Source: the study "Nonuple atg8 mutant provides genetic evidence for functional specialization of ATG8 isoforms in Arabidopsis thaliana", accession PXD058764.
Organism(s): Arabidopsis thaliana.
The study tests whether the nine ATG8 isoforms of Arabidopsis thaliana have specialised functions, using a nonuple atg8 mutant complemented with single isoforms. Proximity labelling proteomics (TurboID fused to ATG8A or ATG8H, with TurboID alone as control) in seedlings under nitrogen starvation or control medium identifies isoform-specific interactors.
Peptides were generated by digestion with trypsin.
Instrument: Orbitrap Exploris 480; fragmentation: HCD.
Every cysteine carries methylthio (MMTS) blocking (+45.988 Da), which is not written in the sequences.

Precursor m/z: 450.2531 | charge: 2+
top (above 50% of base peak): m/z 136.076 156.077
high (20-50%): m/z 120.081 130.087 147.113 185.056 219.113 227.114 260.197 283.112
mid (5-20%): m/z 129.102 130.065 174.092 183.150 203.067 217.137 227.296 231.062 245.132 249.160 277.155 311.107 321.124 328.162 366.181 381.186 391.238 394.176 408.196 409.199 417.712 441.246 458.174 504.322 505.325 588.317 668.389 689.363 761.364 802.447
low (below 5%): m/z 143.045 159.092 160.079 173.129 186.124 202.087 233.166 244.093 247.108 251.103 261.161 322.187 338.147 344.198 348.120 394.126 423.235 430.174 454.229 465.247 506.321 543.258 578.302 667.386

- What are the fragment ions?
  129.102 = y1-H2O; 130.087 = y1-NH3; 147.113 = y1; 159.092 = immonium W; 183.150 = a2; 260.197 = y2; 441.246 = precursor-H2O^2; 454.229 = b4; 689.363 = y5; 802.447 = y6

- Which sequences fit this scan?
  PLDQWLK
Chance of being right: 0.98

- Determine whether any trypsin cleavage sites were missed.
  Missed sites: 0.